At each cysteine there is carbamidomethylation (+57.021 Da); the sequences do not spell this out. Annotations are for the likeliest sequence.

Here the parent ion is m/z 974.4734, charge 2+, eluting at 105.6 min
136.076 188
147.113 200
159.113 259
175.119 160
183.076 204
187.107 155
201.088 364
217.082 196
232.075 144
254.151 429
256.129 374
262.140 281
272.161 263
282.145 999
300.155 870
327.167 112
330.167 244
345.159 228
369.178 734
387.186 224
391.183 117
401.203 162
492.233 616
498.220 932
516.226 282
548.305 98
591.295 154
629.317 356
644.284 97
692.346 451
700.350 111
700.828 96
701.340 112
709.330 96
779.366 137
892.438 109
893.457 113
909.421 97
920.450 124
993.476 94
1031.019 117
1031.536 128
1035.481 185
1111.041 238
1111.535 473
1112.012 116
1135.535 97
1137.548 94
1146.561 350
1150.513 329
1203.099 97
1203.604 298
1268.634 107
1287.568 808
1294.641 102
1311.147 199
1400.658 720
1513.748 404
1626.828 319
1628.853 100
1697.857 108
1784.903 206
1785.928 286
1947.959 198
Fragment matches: 147.113 y1, 262.140 y2, 391.183 y3, 492.233 y4, 591.295 y5, 692.346 y6, 920.450 y8, 1035.481 y9, 1150.513 y10, 1287.568 y11, 644.284 y11++, 1400.658 y12, 700.828 y12++, 1513.748 y13, 1626.828 y14, 1697.857 y15, 1784.903 y16, 548.305 b5, 892.438 b16-H2O++, 1947.959 parent, 254.151 int SAL-H2O, 272.161 int SAL, 330.167 int EVT, 136.076 Imm-Y
Likeliest peptide: YSALILHDDEVTVTEDK
How sure: fairly confident, 90%
Modifications: none
Molecular formula: C85H134N20O32
Calculated mass: 1946.9473 Da
Precursor mass error: -7.7 ppm
Bond coverage: 15 of 16
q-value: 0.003
Measured neutral mass: 1946.932 Da
Peptide ends: one end was not made by the enzyme

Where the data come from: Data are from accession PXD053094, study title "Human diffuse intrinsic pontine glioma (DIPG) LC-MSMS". Species sampled: Homo sapiens. Recorded for this sample: material: anti-Flag immunoprecipitate from whole-cell lysate; extract: Flag affinity pull-down, SDS-PAGE gel bands. Proteins were cut into peptides with trypsin. Fragmentation: HCD; instrument: Q Exactive HF.